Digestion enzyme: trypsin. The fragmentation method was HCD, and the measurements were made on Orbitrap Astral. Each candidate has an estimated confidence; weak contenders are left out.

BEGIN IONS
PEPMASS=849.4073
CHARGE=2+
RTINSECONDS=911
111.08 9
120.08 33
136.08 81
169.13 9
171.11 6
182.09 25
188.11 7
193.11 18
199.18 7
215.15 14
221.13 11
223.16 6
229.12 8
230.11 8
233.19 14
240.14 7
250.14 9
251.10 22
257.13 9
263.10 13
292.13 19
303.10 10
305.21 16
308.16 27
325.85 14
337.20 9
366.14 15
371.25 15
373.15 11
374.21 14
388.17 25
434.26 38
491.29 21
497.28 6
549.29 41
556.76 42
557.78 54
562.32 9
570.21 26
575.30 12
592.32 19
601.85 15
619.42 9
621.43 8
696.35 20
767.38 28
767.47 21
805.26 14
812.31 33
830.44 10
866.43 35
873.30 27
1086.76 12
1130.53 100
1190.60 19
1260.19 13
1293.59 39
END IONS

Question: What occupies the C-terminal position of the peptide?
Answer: Cysteine, symbol C.

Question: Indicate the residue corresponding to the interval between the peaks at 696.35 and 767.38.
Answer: Observed difference: 71.03. Matching residue: alanine (A). Residue mass: 71.04.

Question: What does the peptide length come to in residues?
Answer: Peptide length = 11 residues.

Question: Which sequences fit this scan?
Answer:
- [TMTpro]-EDFATFDYILC[Carbamidomethyl] - 0.99

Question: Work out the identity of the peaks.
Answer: {"y2": 292.13, "b1": 434.26, "b3": 696.35, "b4": 767.38, "b7": 1130.53, "b8": 1293.59, "F immonium": 120.08, "Y immonium": 136.08, "cleaved tag": 305.21}

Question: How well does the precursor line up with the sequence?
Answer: The deviation from the calculated m/z of 849.4062 is +1.3 ppm.

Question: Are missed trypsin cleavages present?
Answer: Count: 0.